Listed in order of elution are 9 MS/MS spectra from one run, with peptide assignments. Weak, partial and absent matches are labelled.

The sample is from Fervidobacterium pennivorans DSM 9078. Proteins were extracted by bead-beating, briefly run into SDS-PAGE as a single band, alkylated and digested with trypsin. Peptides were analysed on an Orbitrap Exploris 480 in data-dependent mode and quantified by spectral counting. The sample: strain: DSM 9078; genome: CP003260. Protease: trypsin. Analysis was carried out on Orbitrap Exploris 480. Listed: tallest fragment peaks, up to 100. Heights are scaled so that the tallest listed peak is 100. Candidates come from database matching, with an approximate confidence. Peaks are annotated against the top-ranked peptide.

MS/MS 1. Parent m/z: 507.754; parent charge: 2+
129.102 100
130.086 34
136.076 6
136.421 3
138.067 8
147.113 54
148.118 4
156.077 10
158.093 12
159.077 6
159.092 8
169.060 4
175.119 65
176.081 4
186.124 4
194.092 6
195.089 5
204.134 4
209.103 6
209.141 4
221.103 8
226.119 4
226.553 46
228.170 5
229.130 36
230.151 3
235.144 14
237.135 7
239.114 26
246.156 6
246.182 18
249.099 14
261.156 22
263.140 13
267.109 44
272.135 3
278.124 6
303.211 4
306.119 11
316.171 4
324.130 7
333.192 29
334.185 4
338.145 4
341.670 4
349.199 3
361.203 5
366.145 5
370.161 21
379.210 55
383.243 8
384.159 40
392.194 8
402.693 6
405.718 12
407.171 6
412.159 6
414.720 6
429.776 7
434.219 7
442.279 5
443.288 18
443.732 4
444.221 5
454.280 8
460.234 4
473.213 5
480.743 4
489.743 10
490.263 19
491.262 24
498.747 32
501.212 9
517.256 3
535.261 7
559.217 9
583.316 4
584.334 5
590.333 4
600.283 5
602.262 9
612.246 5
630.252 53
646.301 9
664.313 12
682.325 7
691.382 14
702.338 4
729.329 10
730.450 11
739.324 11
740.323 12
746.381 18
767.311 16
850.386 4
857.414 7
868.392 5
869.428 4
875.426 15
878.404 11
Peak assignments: 129.102 is y1-H2O, 130.086 is y1-NH3, 147.113 is y1, 148.118 is y1 M+1, 159.077 is a2, 159.092 is Imm-W, 169.060 is b2-H2O, 306.119 is b3-H2O, 316.171 is y2-NH3, 324.130 is b3, 333.192 is y2, 405.718 is y6-H2O^2+, 407.171 is b4-H2O, 414.720 is y6^2+, 434.219 is y7-H2O^2+, 444.221 is y3-H2O, 498.747 is p-H2O^2+, 535.261 is b5-H2O, 590.333 is y4, 664.313 is b6-H2O, 682.325 is b6, 691.382 is y5, 850.386 is b7-H2O, 868.392 is b7
Best hit: EGHTKEWK (prob. 70%)
Observed mass: 1013.493 Da
Likely also present: HEYEAHVK (2+, m/z 506.75): 246.182 is y2, 267.109 is b2, 383.243 is y3, 454.280 is y4, 559.217 is b4, 583.316 is y5, 630.252 is b5, 746.381 is y6, 767.311 is b6, 875.426 is y7

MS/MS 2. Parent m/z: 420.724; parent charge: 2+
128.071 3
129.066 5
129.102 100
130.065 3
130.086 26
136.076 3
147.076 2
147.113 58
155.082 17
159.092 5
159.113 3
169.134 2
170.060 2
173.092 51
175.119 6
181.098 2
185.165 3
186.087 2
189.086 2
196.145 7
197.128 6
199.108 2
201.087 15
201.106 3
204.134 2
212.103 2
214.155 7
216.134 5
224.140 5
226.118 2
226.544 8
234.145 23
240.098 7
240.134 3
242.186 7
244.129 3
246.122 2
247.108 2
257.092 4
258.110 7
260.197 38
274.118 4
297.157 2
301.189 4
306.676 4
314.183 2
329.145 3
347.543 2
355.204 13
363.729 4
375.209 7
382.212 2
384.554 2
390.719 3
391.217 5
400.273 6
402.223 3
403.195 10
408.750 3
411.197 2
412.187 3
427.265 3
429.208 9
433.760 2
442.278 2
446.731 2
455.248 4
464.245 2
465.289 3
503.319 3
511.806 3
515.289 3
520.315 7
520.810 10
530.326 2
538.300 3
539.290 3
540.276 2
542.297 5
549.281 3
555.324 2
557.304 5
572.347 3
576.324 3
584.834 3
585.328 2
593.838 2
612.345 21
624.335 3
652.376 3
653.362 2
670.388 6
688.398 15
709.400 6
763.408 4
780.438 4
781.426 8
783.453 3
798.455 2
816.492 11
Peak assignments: 175.119 is y1, 201.106 is a2, 306.676 is y5^2+, 355.204 is y6^2+, 400.273 is y3, 515.289 is y4, 612.345 is y5, 709.400 is y6
Best hit: MPPDKPR (prob. 70%)
Observed mass: 839.433 Da

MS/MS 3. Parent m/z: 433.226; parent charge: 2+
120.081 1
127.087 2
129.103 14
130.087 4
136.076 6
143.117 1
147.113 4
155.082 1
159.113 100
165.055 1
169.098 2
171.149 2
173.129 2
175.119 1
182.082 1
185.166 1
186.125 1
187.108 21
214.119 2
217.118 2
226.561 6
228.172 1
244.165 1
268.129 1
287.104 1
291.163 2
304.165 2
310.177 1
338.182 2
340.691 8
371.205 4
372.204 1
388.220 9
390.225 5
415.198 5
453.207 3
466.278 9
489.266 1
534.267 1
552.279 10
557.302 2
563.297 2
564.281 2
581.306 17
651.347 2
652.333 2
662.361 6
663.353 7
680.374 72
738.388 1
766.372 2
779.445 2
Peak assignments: none made
Best hit: unidentified
Observed mass: 864.437 Da
Part of the spectrum fits: SVVDRYK (2+, m/z 433.74): 147.113 is y1, 187.108 is b2, 310.177 is y2, 466.278 is y3, 557.302 is b5, 581.306 is y4, 680.374 is y5, 779.445 is y6

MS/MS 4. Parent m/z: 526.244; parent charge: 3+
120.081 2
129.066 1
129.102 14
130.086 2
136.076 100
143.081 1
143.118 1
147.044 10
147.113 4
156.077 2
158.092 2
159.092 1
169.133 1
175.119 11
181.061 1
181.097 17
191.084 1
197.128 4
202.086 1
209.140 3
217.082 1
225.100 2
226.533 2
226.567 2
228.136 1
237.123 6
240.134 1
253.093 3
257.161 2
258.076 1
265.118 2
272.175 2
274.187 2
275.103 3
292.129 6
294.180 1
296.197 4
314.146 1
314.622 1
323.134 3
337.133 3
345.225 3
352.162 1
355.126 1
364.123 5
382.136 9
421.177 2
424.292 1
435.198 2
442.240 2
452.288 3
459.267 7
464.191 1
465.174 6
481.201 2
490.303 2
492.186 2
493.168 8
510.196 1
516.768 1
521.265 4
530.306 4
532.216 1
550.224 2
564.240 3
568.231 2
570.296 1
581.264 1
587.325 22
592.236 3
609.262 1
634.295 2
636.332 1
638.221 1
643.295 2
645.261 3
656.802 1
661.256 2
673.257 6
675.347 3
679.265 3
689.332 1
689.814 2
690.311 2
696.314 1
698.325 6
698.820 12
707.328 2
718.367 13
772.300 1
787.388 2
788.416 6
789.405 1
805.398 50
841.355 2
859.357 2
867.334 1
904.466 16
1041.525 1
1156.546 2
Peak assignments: none made
Best hit: no confident match
Observed mass: 1575.710 Da

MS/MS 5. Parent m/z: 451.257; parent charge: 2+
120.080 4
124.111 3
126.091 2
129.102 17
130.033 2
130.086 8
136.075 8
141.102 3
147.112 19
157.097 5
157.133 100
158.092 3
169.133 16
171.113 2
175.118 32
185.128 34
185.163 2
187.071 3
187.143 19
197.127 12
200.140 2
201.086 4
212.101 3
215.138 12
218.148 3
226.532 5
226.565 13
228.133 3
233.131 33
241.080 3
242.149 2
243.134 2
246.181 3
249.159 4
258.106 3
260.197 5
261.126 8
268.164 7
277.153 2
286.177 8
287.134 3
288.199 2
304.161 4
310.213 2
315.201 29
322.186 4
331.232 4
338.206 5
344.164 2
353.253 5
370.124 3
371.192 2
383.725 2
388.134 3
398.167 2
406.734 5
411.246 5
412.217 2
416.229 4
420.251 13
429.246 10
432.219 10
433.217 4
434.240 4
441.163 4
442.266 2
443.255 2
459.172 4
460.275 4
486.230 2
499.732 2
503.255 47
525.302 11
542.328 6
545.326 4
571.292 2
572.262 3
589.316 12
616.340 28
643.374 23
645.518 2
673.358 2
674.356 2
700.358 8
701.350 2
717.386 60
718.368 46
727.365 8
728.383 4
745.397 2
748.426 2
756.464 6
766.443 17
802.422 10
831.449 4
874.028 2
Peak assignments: 157.133 is a2, 158.092 is y1-NH3, 175.118 is y1, 185.128 is b2, 268.164 is b3-H2O, 286.177 is b3, 287.134 is y2-NH3, 304.161 is y2, 406.734 is y7-H2O^2+, 432.219 is y3, 486.230 is y4-NH3, 503.255 is y4, 616.340 is y5, 700.358 is y6-NH3, 717.386 is y6
Best hit: ALTLAQER (prob. 95%)
Elemental formula: C38H68N12O13; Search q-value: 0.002; Taxon: Fervidobacterium pennivorans; Observed mass: 900.499 Da
Likely also present: M(+15.99)LTINPAK (2+, m/z 452.25): 147.112 is y1, 218.148 is y2, 261.126 is b2, 315.201 is y3, 429.246 is y4, 542.328 is y5, 643.374 is y6, 756.464 is y7

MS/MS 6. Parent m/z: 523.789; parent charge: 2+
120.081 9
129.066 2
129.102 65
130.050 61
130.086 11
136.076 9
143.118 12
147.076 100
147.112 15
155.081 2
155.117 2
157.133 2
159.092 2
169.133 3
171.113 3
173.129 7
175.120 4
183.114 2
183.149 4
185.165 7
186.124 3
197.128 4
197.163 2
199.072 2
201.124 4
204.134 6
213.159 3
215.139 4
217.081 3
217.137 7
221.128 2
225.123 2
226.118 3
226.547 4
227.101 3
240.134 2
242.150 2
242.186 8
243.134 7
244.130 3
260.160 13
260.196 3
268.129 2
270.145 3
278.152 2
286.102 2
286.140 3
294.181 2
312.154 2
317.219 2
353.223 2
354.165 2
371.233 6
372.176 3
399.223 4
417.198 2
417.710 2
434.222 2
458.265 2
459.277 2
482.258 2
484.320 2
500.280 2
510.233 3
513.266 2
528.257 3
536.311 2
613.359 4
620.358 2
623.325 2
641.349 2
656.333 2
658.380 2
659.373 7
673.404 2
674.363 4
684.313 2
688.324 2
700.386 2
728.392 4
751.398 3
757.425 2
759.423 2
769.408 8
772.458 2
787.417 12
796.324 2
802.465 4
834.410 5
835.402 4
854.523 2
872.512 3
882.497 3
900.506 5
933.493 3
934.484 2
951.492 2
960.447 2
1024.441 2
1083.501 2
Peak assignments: none made
Best hit: no peptide assigned
Observed mass: 1045.563 Da

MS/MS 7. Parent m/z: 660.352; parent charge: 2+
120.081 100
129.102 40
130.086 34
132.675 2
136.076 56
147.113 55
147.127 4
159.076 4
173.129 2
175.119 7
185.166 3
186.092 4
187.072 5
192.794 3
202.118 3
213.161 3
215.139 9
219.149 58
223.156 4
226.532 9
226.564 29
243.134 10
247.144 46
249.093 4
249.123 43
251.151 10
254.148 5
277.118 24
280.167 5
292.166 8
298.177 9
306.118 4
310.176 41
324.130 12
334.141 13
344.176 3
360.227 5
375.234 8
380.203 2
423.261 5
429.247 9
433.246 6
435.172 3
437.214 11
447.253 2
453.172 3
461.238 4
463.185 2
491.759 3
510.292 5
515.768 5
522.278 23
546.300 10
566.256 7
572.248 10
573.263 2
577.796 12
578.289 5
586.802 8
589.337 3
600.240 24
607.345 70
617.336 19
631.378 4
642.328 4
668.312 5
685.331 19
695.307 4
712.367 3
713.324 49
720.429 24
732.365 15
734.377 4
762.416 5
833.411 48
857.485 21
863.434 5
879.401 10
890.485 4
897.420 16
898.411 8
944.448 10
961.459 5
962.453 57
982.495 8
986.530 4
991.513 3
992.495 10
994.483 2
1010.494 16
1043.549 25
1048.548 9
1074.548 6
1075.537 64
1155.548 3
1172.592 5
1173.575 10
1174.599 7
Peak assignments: 129.102 is y1-H2O, 130.086 is y1-NH3, 147.113 is y1, 159.076 is b2, 254.148 is b3-H2O, 429.247 is y4-H2O, 447.253 is y4, 515.768 is y10-H2O^2+, 631.378 is y6, 762.416 is y7, 890.485 is y8, 991.513 is y9, 1048.548 is y10, 1173.575 is b12
Best hit: ASIGTQMALNSVK (prob. 85%)
Elemental formula: C55H98N16O19S; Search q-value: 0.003; Taxon: Fervidobacterium pennivorans; Observed mass: 1318.689 Da
Likely also present: FVIETNAGNTVR (2+, m/z 660.85): 175.119 is y1, 247.144 is b2, 360.227 is b3, 375.234 is y3, 546.300 is y5, 617.336 is y6, 1074.548 is y10

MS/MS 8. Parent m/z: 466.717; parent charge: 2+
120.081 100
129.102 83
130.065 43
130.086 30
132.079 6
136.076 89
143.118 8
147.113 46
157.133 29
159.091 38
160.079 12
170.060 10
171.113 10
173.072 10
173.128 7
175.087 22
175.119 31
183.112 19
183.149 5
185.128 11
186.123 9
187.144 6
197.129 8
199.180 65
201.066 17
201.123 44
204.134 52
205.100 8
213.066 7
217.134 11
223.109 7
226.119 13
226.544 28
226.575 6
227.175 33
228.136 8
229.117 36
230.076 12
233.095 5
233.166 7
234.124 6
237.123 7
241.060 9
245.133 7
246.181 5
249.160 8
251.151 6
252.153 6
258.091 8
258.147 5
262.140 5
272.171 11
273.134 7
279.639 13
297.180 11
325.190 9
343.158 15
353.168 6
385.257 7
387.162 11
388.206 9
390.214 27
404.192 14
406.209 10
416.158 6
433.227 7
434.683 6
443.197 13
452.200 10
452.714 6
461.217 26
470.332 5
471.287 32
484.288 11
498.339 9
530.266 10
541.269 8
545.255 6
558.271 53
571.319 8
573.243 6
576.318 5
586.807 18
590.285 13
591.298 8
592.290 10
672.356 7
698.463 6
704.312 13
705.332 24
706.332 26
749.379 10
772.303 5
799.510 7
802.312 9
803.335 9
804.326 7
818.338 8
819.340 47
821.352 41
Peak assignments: none made
Best hit: no peptide assigned
Observed mass: 931.419 Da

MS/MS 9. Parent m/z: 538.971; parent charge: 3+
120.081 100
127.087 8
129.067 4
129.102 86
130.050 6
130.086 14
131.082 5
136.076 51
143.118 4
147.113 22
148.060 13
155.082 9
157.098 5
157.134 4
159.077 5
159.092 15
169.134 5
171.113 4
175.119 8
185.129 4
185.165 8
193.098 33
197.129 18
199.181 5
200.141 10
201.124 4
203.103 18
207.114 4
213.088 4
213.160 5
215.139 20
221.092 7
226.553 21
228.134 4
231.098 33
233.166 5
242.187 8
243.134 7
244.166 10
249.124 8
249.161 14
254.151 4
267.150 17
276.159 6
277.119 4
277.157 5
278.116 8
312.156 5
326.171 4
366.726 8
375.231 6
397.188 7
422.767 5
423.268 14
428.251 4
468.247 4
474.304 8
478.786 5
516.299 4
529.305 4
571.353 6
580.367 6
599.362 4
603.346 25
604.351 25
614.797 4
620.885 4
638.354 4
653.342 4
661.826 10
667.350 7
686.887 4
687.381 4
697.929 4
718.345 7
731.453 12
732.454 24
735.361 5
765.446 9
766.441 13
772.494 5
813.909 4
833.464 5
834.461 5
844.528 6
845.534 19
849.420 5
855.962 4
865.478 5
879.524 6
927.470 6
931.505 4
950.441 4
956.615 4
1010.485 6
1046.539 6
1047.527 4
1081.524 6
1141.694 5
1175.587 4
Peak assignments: none made
Best hit: not identified
Observed mass: 1613.891 Da